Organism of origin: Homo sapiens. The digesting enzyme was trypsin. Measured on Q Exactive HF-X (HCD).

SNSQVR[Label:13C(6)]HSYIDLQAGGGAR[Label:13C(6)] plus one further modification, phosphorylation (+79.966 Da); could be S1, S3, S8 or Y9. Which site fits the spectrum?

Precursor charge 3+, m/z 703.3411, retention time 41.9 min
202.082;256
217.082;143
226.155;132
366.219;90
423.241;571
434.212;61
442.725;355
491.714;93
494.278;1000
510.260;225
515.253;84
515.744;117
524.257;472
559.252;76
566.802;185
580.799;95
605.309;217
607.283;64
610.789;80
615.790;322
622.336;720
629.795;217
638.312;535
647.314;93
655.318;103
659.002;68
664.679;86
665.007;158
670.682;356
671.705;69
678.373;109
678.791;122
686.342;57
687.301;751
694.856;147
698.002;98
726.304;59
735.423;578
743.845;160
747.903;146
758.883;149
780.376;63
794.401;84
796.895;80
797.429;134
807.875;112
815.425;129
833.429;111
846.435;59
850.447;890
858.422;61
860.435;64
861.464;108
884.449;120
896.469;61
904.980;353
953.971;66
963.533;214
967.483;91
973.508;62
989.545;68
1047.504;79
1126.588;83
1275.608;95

Checked against b8++ at 491.714 and y11 at 1126.588: S8 fits, no fit for Y9. The signal assigned to y14++ at 796.895, b7 at 815.425 and y15++ at 846.435 is compatible with S8 and not with S3. b2 at 202.082, y14++ at 796.895 and b7 at 815.425 will fit S8 but will not fit S1. The modification is on S8: SNSQVR[Label:13C(6)]HS[Phospho]YIDLQAGGGAR[Label:13C(6)].

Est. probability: 99%
Peak identities: b2 202.082, y4 366.219, y5 423.241, b8-H3PO4++ 442.725, b8++ 491.714, y6 494.278, b9-H3PO4++ 524.257, b10-H3PO4++ 580.799, y7-NH3 605.309, y7 622.336, b10++ 629.795, b11-H3PO4++ 638.312, precursor-H3PO4+++ 670.682, b11-NH3++ 678.791, b11++ 687.301, b12-H3PO4++ 694.856, y8 735.423, b12++ 743.845, y14-H3PO4++ 747.903, b13-H3PO4++ 758.883, b14-H3PO4++ 794.401, y14++ 796.895, y15-H3PO4++ 797.429, b13++ 807.875, b7 815.425, y9-NH3 833.429, y15++ 846.435, y9 850.447, y16-H3PO4++ 861.464, b8-H3PO4 884.449, y17-H3PO4++ 904.980, y17++ 953.971, y10 963.533, b9-H3PO4 1047.504, y11 1126.588, b11-H3PO4 1275.608